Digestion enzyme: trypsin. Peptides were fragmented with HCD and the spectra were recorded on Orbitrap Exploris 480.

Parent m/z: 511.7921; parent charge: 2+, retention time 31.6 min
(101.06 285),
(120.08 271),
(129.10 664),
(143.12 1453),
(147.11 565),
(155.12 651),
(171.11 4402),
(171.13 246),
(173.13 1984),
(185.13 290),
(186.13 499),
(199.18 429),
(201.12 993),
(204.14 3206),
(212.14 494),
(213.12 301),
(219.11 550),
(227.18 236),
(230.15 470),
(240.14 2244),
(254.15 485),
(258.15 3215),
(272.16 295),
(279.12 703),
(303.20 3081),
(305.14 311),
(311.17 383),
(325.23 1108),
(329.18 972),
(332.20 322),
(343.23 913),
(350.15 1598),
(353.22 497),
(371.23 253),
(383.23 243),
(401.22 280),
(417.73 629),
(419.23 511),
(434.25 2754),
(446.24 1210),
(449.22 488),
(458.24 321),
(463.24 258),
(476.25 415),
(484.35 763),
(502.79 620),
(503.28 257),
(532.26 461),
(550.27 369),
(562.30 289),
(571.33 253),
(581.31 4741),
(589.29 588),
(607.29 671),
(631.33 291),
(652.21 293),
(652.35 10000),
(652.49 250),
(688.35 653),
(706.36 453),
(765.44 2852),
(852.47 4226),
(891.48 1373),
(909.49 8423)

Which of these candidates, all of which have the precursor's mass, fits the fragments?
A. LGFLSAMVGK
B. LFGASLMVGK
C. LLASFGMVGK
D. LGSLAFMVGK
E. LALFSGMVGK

D (LGSLAFMVGK).

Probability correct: 0.99
Marked peaks: 147.11 (y1), 204.14 (y2), 303.20 (y3), 434.25 (y4), 581.31 (y5), 652.35 (y6), 765.44 (y7), 852.47 (y8), 909.49 (y9), 171.11 (b2), 258.15 (b3), 371.23 (b4), 129.10 (y1-H2O), 186.13 (y2-H2O), 417.73 (y8-H2O 2+), 891.48 (y9-H2O), 446.24 (y9-H2O 2+), 240.14 (b3-H2O), 353.22 (b4-H2O), 143.12 (a2), 230.15 (a3), 343.23 (a4), 502.79 (prec-H2O 2+), 503.28 (prec-NH3 2+), 173.13 (internal-SL-CO), 185.13 (internal-LA), 201.12 (internal-SL), 219.11 (internal-AF), 254.15 (internal-SLA-H2O), 272.16 (internal-SLA), 279.12 (internal-FM), 329.18 (internal-GSLA), 332.20 (internal-LAF), 350.15 (internal-AFM), 419.23 (internal-SLAF), 449.22 (internal-AFMV), 463.24 (internal-LAFM), 120.08 (Imm-F)